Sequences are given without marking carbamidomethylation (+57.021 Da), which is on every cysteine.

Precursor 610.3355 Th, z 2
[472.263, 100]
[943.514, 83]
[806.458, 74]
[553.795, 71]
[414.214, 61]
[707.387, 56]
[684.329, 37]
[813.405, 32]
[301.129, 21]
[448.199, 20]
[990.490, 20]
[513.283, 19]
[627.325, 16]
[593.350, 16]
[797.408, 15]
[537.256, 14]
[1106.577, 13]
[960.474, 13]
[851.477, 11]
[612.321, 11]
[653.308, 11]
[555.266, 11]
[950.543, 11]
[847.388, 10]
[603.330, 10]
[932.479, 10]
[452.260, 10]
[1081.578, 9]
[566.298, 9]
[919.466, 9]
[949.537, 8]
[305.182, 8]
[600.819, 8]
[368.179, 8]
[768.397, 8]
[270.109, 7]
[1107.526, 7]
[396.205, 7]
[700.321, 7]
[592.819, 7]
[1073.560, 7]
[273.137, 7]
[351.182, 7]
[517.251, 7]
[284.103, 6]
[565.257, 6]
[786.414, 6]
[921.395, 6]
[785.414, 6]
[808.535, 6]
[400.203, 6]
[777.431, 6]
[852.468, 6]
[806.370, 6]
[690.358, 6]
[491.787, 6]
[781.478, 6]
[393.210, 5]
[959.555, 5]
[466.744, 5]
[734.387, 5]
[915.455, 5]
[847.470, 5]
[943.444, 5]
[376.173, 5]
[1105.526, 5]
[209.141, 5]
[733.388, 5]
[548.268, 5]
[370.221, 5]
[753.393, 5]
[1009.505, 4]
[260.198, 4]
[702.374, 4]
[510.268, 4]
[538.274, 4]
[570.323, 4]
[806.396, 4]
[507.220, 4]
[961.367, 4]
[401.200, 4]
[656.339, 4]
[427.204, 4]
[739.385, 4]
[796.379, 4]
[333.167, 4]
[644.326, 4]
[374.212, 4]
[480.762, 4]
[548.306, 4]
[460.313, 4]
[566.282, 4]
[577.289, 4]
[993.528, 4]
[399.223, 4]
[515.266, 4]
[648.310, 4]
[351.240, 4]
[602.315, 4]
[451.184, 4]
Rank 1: IYHVNWFLK - high, 99%
Mods: none | Elemental formula: C62H86N14O12 | Calculated mass: 1218.6550 Da | Cleavages seen: 8 of 8 | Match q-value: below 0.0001 | Measured neutral mass: 1218.656 Da | Order not shown by the fragments: none
Ions assigned: 472.263 is y7^2; 943.514 is y7; 806.458 is y6; 553.795 is y8^2; 414.214 is b3; 707.387 is y5; 813.405 is b6; 301.129 is int(YH); 448.199 is int(NWF); 513.283 is b4; 627.325 is b5; 593.350 is y4; 537.256 is int(HVNW); 1106.577 is y8; 960.474 is b7; 932.479 is a7; 396.205 is b3-H2O; 1073.560 is b8; 273.137 is int(YH-CO); 786.414 is a6 M+1; 785.414 is a6; 690.358 is y5-NH3; 943.444 is b7-NH3; 260.198 is y2; 796.379 is b6-NH3

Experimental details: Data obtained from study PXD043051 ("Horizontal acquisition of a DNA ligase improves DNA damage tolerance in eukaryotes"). Source organism: Adineta vaga. Experimental condition: material: whole animal soluble protein extract. Peptides were produced with trypsin as the protease. Source instrument: timsTOF Pro.